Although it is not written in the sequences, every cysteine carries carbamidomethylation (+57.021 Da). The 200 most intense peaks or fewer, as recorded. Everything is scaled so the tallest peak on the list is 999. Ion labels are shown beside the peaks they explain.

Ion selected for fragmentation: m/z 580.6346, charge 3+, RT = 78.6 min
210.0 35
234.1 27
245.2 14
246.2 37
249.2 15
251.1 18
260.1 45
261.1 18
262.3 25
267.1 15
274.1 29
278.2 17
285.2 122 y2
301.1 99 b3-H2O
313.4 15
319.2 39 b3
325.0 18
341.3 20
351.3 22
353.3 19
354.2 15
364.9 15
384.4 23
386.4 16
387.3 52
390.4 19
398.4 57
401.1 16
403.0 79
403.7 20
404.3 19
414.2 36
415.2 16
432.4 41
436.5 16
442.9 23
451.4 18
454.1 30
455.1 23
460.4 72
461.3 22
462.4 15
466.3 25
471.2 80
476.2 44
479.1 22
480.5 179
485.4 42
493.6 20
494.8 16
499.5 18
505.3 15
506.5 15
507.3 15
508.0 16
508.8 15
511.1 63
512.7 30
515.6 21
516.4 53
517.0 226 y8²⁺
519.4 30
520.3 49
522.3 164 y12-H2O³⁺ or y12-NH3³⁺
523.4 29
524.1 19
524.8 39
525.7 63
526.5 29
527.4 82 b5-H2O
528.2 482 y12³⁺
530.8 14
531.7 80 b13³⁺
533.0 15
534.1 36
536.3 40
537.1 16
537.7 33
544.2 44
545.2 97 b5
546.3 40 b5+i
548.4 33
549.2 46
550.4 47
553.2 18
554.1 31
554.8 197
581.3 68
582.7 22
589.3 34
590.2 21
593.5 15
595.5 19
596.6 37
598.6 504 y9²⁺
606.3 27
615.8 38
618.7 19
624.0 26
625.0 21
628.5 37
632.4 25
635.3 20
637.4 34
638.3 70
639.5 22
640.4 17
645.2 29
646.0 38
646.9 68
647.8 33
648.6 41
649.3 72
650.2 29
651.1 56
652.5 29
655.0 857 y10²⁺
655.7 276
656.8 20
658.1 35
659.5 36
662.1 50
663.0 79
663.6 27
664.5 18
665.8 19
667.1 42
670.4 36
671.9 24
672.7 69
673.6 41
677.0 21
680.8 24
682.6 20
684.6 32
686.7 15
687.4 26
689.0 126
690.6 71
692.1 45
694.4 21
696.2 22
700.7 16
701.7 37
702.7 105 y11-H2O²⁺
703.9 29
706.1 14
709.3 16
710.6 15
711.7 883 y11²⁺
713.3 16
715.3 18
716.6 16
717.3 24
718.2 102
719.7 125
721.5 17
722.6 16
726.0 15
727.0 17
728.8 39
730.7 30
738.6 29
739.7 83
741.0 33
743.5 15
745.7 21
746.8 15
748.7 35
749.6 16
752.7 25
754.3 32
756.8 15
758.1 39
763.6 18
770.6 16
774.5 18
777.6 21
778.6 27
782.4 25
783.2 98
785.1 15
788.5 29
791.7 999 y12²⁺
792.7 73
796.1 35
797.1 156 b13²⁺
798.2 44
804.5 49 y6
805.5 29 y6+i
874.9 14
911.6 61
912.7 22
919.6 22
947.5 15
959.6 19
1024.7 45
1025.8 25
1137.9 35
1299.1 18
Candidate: GTCLLYIDRHLIHE, probability 99%
PTMs: only the fixed ones | Precursor mass error: -0.3 ppm | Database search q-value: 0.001 | Taxon: Schizosaccharomyces pombe | Peptide ends: one end was not made by the enzyme | Order not fixed by the main ion series: G1-T2, I7-D8, R9-I12

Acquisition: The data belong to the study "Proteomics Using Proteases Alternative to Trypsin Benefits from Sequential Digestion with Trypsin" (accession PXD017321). Material from Schizosaccharomyces pombe OY26 was analysed. Instrument: LTQ Orbitrap Elite (fragmentation by CID). Low-resolution MS/MS; allow 0.5 m/z on fragment masses.